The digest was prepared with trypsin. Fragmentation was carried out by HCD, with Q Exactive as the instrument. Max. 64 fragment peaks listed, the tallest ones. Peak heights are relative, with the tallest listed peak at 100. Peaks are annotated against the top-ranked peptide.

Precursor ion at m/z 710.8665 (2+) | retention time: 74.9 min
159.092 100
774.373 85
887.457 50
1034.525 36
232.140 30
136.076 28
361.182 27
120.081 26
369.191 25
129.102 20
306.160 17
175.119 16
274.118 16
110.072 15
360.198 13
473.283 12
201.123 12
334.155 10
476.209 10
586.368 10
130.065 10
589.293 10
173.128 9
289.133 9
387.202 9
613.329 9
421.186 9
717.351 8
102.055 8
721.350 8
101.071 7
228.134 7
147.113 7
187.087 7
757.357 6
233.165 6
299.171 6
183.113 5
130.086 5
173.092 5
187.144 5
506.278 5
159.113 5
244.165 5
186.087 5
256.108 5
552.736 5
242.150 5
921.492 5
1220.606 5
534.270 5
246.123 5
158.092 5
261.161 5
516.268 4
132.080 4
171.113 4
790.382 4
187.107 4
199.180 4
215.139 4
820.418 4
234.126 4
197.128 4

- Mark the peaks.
  159.092 immonium W; 774.373 y7; 887.457 y8; 1034.525 y9; 232.140 y2; 361.182 y3; 120.081 immonium F; 369.191 b3-H2O; 306.160 internal WF-CO; 175.119 y1; 274.118 internal SW; 201.123 b2; 334.155 internal WF; 476.209 y4; 589.293 y5; 173.128 a2; 387.202 b3; 421.186 internal SWF; 717.351 y6; 102.055 immonium E; 101.071 immonium Q; 233.165 internal FL-CO; 299.171 internal LGQ; 183.113 b2-H2O; 506.278 a4; 186.087 internal GQ; 256.108 internal SW-H2O; 242.150 internal QI; 1220.606 y10; 534.270 b4; 246.123 internal SW-CO; 158.092 y1-NH3; 261.161 internal FL; 171.113 internal LG

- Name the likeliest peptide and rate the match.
  LSWFLGQIDEGR (confident)

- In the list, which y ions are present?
  y1, y2, y3, y4, y5, y6, y7, y8, y9 and y10.

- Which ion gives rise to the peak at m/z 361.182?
  The ion at m/z 361.182 is y3, corresponding to the last 3 residues (EGR), charge 1+.